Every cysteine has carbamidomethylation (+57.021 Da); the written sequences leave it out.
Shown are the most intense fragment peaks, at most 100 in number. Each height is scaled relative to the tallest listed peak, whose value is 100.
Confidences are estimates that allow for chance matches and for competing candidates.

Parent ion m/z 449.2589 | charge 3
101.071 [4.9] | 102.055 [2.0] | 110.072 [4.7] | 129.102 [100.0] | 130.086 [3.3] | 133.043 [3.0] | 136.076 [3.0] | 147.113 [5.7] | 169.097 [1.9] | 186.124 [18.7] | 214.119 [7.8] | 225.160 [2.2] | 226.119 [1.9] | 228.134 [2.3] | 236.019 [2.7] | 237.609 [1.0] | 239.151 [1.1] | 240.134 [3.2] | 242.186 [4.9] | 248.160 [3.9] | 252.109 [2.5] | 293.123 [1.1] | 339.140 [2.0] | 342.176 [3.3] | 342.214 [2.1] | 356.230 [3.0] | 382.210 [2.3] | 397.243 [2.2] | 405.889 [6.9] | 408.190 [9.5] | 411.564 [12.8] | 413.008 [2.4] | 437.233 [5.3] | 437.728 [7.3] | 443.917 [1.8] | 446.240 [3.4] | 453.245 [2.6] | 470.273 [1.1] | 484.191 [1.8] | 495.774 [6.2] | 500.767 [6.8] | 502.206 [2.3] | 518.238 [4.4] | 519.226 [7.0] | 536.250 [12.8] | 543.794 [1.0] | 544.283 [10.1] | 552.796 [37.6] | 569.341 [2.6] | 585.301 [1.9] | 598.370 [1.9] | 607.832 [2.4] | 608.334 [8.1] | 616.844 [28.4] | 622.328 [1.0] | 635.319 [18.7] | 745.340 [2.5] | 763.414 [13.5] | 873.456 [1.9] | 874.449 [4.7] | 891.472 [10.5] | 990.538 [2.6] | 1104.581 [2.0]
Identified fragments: 129.10 [y1-18] | 552.80 [y9^2] | 616.84 [y10^2] | 635.32 [y5] | 186.12 [int(NV-28)] | 763.41 [y6] | 536.25 [y4] | 411.56 [y10^3] | 891.47 [y7] | 544.28 [y9-17^2] | 408.19 [y3] | 608.33 [y10-17^2] | 214.12 [int(NV)] | 437.73 [y7-17^2] | 519.23 [y4-17] | 495.77 [y8^2] | 147.11 [y1] | 437.23 [y7-18^2] | 242.19 [b2] | 101.07 [immonium Q] | 874.45 [y7-17] | 518.24 [y4-18] | 248.16 [y2] | 446.24 [y7^2] | 130.09 [y1-17] | 342.18 [int(NVQ)] | 356.23 [b3] | 133.04 [immonium C(cam)] | 990.54 [y8] | 607.83 [y10-18^2] | 382.21 [y6^2] | 228.13 [int(VQ)] | 225.16 [b2-17] | 342.21 [int(KNV)] | 1104.58 [y9] | 873.46 [y7-18] | 470.27 [int(KNVQ)] | 543.79 [y9-18^2]
Possible sequences:
  IKNVQKVQCTK, probability 0.99
Modifications: only the fixed ones; Elemental formula: C57H104N18O17S; Calculated monoisotopic mass: 1344.7548 Da; Stretches of unproven order: none

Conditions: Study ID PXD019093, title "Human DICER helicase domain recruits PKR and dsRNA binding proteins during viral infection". This sample is of Homo sapiens origin. Immunoprecipitates were precipitated with methanol/ammonium acetate, reduced, alkylated and trypsin-digested. They were analysed by nanoLC-MS/MS on a C18 column (160 min gradient) on a Q Exactive Plus in positive-mode DDA (top 10), with spectral counting. Experimental condition: material: cell lysate; treatment: Sindbis virus (SINV-GFP) infection; extract: anti-HA immunoprecipitation.